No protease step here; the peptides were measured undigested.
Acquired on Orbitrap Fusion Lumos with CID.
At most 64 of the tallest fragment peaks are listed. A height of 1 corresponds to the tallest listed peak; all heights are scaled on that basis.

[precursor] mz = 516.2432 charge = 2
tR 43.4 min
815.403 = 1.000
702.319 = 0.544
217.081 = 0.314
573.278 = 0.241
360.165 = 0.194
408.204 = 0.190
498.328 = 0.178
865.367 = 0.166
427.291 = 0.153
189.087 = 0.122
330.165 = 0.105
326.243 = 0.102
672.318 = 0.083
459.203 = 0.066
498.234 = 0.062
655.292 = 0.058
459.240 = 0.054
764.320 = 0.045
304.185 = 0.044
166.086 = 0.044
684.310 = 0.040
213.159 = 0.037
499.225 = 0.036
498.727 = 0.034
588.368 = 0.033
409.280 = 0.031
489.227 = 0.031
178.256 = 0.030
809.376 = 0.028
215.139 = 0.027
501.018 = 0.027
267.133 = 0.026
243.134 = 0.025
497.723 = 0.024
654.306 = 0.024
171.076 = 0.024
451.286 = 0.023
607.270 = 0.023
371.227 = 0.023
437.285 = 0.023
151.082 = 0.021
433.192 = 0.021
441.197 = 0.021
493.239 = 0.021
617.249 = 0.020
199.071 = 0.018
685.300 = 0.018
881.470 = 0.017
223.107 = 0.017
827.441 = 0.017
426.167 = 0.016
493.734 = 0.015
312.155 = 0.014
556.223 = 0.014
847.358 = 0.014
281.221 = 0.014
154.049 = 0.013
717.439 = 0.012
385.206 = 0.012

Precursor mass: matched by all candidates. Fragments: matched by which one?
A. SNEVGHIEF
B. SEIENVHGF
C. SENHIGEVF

B. How many b and y ions does each candidate match? 1 for A, 12 for B and 4 for C.

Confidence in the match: confident
Fragment annotation: 166.086 y1, 189.087 a2, 199.071 b2-H2O, 215.139 internal EI-CO, 217.081 b2, 223.107 y2, 243.134 internal EI, 312.155 b3-H2O, 330.165 b3, 360.165 y3, 408.204 y7 2+, 441.197 b4-H2O, 459.203 b4, 556.223 b5-NH3, 573.278 y5, 654.306 b6-H2O, 655.292 b6-NH3, 672.318 b6, 684.310 y6-H2O, 702.319 y6, 809.376 b7, 815.403 y7